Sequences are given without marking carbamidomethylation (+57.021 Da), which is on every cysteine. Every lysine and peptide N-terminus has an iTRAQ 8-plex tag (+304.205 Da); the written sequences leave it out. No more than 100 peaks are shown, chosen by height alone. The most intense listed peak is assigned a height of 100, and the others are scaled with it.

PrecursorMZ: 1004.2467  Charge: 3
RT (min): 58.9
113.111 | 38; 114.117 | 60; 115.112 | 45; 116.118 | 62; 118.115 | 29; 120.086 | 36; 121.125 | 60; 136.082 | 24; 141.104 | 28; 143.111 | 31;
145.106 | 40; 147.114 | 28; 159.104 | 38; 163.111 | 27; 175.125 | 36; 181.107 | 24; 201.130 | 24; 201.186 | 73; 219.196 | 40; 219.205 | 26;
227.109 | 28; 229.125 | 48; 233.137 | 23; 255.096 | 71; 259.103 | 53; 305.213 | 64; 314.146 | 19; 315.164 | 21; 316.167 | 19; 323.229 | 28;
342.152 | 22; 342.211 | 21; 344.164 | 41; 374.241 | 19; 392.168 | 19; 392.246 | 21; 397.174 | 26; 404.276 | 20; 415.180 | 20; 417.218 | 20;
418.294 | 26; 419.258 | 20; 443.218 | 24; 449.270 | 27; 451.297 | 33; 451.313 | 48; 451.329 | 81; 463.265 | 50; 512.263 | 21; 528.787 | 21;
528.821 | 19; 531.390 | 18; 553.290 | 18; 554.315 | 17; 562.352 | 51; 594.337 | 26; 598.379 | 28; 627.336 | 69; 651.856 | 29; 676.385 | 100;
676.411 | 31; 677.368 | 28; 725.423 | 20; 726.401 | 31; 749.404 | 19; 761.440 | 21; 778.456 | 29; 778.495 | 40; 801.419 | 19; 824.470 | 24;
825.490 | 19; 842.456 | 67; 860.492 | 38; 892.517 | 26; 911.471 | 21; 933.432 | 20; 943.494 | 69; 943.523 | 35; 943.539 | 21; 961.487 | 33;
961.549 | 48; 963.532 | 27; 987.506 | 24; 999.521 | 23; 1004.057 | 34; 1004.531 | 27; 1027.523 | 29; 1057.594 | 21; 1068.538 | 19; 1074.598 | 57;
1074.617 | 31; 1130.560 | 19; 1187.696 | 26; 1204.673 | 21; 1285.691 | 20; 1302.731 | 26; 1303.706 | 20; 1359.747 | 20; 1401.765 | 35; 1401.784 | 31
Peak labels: 451.313 = y1, 598.379 = y2, 392.246 = b1, 449.270 = b2, 562.352 = b3, 676.385 = b4, 860.492 = b6, 1074.617 = b8, 1187.696 = b9, 1302.731 = b10, 1401.784 = b11, 824.470 = y4-H2O, 892.517 = y5-CH4SO, 842.456 = b6-H2O, 943.523 = b7-H2O, 1057.594 = b8-NH3, 1285.691 = b10-NH3, 305.213 = cleaved tag, 113.111 = tag reporter, 114.117 = tag reporter, 115.112 = tag reporter, 116.118 = tag reporter, 118.115 = tag reporter
Sequence: SGLNPSTLLDVLDLGAIANPM(+15.99)FK, 99%
Backbone bonds with an ion: 11 of 22
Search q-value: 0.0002
Precursor neutral mass: 3009.718 Da

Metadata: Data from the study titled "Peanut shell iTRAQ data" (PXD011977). Biological source: Arachis hypogaea. The sample: run type: fraction series; material: shell; extract: high-pH reversed-phase peptide fraction; itraq channels: mixed treatment conditions. Protease for the digest: trypsin. MS/MS acquired on TripleTOF 5600.